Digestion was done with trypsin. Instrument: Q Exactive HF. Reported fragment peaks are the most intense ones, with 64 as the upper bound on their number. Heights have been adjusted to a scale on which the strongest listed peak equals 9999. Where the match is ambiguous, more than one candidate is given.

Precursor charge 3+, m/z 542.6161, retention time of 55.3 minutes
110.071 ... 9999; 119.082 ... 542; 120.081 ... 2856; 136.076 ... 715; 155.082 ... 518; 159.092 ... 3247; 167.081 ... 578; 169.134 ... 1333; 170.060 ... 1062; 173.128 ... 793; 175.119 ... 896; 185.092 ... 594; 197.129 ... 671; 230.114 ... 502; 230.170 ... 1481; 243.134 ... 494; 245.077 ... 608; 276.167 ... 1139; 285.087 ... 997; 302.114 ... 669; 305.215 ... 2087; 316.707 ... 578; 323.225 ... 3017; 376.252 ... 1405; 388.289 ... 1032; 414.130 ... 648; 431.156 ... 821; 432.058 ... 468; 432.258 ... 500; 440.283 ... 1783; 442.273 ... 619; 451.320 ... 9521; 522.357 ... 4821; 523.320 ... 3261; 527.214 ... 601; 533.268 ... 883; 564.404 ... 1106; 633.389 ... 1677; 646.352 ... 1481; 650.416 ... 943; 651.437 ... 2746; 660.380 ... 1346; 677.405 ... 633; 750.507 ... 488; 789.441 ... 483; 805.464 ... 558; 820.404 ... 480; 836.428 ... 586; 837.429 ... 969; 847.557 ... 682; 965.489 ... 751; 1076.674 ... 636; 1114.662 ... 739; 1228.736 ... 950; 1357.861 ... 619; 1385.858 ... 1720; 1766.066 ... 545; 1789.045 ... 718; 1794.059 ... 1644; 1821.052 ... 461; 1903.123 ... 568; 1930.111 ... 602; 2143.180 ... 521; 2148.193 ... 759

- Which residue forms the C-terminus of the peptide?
  Lysine, symbol K.

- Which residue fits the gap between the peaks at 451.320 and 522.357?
  Peak-to-peak difference 71.037; matches alanine (A), residue mass 71.037.

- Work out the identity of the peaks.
  y1 451.320, y2 522.357, immonium W 159.092, cleaved tag 305.215, y3-NH3 633.389, y3 650.416, b3 431.156, b2 302.114

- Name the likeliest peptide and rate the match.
  * WDELETTTQAK(+304.21): 99%